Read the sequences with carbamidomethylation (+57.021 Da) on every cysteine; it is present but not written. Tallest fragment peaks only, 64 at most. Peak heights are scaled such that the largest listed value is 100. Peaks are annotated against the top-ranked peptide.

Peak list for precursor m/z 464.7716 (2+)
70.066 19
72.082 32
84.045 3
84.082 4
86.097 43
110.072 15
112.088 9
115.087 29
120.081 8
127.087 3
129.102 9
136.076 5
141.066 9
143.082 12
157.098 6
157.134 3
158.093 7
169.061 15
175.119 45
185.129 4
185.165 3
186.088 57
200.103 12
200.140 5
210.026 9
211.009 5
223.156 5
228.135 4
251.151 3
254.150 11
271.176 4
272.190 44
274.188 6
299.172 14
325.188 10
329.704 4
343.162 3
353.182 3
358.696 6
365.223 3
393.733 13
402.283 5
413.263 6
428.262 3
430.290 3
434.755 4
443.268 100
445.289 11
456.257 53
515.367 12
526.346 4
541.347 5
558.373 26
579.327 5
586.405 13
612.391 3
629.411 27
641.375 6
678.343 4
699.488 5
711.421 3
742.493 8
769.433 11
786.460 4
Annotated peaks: 175.119 is y1+ | 430.290 is y3+ | 272.190 is y4++ | 329.704 is y5++ | 365.223 is y6++ | 786.460 is y7+ | 393.733 is y7++ | 143.082 is b1+ | 200.103 is b2+ | 158.093 is y1-NH3+ | 413.263 is y3-NH3+ | 526.346 is y4-NH3+ | 641.375 is y5-NH3+ | 711.421 is y6-H2O+ | 769.433 is y7-NH3+ | 115.087 is a1+ | 456.257 is parent-NH3++ | 72.082 is Imm-V | 86.097 is Imm-L/I | 112.088 is Imm-R-NH3
Ranked matches: {"[Carbamyl]-VGADIVRR": "probable"}
PTMs: carbamylation on the N-terminus
Chemical formula: C38H69N15O12
Precursor error: +3.9 ppm
Bond coverage: 6 of 7
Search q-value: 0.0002
From protein: Chaperonin GroEL (groEL, A0A0S4KTZ1)
Protein's organism: Candidatus Nitrospira
Observed mass: 927.529 Da
Stretches of unproven order: V6-R7

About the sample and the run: The sample is from Candidatus Nitrospira inopinata. Proteins were subjected to digestion with trypsin. Precursors were fragmented using HCD; instrument: Q Exactive HF.